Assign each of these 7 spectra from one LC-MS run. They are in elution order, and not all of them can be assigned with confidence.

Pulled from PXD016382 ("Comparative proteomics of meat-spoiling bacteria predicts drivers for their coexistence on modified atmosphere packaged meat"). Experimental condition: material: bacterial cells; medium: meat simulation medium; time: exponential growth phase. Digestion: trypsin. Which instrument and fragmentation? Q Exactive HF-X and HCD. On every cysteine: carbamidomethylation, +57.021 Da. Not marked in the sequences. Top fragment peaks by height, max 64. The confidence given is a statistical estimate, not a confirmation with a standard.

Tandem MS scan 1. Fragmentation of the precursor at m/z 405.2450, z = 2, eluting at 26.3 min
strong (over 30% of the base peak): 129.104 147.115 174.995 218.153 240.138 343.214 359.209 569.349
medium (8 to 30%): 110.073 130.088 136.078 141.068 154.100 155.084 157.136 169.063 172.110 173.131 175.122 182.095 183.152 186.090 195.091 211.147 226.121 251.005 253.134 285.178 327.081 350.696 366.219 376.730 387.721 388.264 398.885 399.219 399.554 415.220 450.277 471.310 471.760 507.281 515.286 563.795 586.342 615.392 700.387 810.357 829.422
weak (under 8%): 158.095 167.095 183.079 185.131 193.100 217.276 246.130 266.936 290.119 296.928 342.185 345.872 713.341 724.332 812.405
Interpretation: GHGAVAVAK
Match probability: 0.60
Other candidates: -
Peak identities: immonium H 110.07; y_1-18 129.10; y_1-17 130.09; y_1 147.12; a_2 167.10; b_2 195.09; y_2 218.15; y_8^2+ 376.73; y_4 388.26; y_7 615.39

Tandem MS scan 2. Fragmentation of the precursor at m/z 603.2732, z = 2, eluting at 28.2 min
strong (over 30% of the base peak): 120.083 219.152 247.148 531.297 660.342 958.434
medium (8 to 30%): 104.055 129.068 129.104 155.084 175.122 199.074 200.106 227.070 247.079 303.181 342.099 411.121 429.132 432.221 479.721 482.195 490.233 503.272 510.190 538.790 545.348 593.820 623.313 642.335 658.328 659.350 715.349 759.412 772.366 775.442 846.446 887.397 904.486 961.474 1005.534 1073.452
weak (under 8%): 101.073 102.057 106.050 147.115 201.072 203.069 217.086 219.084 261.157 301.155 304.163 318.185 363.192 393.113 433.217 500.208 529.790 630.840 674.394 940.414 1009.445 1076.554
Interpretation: EDDSVEVQ(+0.98)QR
Match probability: 0.65
Other candidates: EDDSVEVQQ(+0.98)R (0.35)
Same sequence; the site is what is uncertain.
Taxon: Brochothrix thermosphacta
Peak identities, assuming the first: immonium Q 101.07; a_1 102.06; y_1 175.12; a_2 217.09; b_2-18 227.07; y_2 303.18; b_3-18 342.10; b_4-18 429.13; y_4 531.30; y_5-18 642.34; y_5 660.34; y_6 759.41; y_7 846.45; y_8 961.47

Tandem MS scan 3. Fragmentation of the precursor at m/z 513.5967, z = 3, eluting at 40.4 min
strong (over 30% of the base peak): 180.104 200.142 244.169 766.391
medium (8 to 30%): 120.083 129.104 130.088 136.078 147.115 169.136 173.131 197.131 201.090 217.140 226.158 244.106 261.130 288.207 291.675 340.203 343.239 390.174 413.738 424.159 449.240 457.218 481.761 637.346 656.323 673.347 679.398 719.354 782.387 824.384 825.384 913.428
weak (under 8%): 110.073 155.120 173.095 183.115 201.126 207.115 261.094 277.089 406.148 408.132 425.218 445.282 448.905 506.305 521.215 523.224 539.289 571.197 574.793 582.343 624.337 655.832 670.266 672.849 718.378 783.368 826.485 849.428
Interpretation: N(+0.98)IYASEHVYNSIK
Match probability: 0.25
Other candidates: -
Peak identities: immonium H 110.07; y_1-17 130.09; immonium Y 136.08; y_1 147.12; a_2 201.13; y_5 624.34; y_11^2+ 655.83

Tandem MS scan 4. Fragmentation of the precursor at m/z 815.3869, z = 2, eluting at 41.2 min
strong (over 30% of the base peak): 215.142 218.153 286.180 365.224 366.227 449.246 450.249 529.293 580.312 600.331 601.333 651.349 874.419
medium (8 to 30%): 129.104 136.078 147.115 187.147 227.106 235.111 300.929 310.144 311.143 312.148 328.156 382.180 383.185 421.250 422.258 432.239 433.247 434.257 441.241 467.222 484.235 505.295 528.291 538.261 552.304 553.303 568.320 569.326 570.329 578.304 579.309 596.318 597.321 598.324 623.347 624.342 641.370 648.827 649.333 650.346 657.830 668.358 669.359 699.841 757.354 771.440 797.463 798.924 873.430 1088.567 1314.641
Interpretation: no reliable match

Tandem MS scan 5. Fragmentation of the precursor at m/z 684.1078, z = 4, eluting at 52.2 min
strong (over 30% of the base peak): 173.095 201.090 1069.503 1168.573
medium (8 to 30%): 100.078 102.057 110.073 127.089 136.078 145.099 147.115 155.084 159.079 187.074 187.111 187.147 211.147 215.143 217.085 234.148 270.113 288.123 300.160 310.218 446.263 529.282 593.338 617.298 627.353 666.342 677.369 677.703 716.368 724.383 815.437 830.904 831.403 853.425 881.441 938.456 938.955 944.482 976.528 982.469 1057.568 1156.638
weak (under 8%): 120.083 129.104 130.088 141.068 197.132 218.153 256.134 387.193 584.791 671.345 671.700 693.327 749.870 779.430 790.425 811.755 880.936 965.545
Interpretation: GELTEQHLVEFDSQLQVLHPQER as its M+1 isotope
Match probability: 0.85
Other candidates: -
Calculated monoisotopic mass: 2731.3566 Da
Share of listed intensity explained: 12%
Taxon: Brochothrix thermosphacta
Peak identities: immonium E 102.06; immonium H 110.07; immonium F 120.08; a_2 159.08; b_2 187.07; b_3 300.16; y_4 529.28; y_5 666.34; y_6 779.43; y_20^3+ 811.76

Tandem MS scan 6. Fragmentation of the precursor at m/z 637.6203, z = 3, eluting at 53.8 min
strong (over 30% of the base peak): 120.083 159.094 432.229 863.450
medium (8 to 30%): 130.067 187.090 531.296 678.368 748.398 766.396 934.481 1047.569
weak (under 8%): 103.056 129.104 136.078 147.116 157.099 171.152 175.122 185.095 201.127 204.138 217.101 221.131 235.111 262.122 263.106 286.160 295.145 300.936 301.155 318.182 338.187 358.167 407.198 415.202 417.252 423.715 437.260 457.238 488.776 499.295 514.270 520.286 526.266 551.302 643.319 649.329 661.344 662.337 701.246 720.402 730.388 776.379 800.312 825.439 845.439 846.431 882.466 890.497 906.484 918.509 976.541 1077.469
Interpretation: FDGEVEVNDGFFNVNGK and an aluminium ion in place of three protons (+23.958 Da), position not fixed by the fragments
Match probability: 0.75
Other candidates: -
Peak identities: immonium F 120.08; y_1-18 129.10; y_1 147.12; y_2 204.14; a_2 235.11; b_2 263.11; y_3-17 301.16; y_3 318.18; y_4 417.25; y_5-17 514.27; y_5 531.30; y_6-17 661.34; y_6 678.37; b_6 701.25; b_7 800.31; y_7 825.44; y_8 882.47

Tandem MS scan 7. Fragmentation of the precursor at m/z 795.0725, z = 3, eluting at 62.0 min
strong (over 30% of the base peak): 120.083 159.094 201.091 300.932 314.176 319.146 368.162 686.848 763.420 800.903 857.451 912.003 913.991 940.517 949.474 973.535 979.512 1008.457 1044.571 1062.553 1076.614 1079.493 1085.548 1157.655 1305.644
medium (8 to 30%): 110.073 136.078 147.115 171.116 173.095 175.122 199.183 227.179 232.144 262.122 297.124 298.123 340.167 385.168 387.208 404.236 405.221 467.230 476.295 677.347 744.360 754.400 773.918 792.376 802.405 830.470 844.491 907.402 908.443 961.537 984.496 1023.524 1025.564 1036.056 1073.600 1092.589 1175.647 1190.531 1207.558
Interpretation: RGELVSCFLIQATDDMNSIGR as its M+1 isotope
Match probability: 0.99
Other candidates: -
Calculated monoisotopic mass: 2381.1468 Da
Share of listed intensity explained: 23%
Peak identities: immonium F 120.08; y_1 175.12; y_2 232.14; y_6 677.35; y_7 792.38; b_7 802.41; y_8 907.40; b_8 949.47; y_9 1008.46; b_9 1062.55; y_10 1079.49; b_10 1175.65; y_11-17 1190.53; y_11 1207.56